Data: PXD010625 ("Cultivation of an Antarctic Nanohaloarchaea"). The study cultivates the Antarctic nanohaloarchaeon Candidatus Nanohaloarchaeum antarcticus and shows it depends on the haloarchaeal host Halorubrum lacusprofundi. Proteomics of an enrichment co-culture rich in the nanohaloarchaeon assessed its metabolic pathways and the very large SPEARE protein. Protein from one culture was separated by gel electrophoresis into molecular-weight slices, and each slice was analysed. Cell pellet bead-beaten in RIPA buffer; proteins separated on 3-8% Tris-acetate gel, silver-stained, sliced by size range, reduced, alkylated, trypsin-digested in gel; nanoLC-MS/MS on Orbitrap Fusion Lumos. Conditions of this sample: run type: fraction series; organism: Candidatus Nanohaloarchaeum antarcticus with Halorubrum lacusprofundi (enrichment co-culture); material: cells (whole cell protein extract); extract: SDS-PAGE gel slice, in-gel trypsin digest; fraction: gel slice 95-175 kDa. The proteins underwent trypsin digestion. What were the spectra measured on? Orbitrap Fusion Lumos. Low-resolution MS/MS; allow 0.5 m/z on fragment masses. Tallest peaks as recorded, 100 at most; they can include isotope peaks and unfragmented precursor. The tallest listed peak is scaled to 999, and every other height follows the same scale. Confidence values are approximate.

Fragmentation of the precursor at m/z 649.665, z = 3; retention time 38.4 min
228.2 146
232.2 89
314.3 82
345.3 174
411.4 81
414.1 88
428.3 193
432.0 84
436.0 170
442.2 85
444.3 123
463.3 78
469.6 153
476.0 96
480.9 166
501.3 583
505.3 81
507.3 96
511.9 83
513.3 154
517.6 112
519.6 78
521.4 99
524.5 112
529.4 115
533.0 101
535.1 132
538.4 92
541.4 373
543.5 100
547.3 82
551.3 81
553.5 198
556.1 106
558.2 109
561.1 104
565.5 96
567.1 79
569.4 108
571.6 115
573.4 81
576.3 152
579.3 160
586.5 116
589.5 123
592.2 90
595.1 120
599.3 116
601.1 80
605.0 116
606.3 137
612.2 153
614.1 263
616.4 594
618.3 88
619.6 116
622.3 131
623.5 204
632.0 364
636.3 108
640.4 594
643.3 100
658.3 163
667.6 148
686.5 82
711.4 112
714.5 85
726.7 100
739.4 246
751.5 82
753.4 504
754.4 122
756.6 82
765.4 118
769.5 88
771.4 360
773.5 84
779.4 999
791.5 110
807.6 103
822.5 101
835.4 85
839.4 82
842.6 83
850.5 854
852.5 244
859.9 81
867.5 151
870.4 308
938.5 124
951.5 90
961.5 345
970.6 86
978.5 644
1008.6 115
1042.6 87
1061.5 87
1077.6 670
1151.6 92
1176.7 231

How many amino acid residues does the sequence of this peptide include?
It contains 18 residues.

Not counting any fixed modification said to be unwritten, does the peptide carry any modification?
No, none to report.

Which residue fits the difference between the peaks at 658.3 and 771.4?
The spacing of 113.1 matches leucine or isoleucine (L/I), whose residue mass is 113.1.

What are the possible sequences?
ETPTDNIVVQAYDGVLGR
Confidence in the match: 99%
Other contenders: none

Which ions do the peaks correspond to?
y2: 232.2
y3: 345.3
y4: 444.3
y5: 501.3
y6: 616.4
y7: 779.4
y8: 850.5
y9: 978.5
y10: 1077.6
y11: 1176.7
b6: 658.3
b7: 771.4
b8: 870.4
b6-H2O: 640.4
b7-H2O: 753.4
b8-H2O: 852.5
b9-H2O: 951.5

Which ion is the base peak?
It is y7 at m/z 779.4: the last 7 residues (YDGVLGR), charge 1+.

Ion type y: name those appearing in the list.
y2, y3, y4, y5, y6, y7, y8, y9, y10 and y11.